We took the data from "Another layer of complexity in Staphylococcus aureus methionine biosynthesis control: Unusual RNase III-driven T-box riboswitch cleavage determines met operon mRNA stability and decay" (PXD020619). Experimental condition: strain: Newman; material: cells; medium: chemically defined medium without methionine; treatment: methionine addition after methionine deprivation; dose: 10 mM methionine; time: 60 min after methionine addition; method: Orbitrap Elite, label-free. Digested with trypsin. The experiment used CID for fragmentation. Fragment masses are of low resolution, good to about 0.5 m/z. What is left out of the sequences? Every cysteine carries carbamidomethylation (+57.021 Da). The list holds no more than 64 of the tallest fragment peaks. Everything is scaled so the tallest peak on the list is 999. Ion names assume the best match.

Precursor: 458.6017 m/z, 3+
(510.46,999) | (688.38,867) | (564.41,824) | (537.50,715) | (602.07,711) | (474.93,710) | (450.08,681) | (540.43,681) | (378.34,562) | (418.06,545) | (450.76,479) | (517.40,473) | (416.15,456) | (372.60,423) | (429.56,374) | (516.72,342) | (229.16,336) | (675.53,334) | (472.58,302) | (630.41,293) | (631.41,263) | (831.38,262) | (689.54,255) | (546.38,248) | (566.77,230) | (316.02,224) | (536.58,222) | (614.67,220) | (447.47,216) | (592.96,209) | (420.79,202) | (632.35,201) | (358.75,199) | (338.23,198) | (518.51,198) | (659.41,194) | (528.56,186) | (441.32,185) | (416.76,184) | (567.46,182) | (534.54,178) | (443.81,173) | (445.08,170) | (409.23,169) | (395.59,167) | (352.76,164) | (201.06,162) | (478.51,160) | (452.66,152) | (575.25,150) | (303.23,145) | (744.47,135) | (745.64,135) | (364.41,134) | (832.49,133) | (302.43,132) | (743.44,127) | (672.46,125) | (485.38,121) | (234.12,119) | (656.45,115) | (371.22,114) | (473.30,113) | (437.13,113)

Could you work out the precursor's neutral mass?
From (m/z − 1.00728) × 3 we get 1372.783 Da.

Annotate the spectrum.
* 303.23 = y(3) +GAR
* 418.06 = y(4) +D
* 517.40 = y(5) +V
* 630.41 = y(6) +L
* 316.02 = y(6)++
* 743.44 = y(7) +L
* 744.47 = b(6)
* 429.56 = b(7)++ +L
* 536.58 = b(9)++ +VD
* 372.60 = y(7)++ or b(6)++
* 518.51 = y(5) M+1

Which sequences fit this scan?
FKNQILLVDGAR, probability 0.98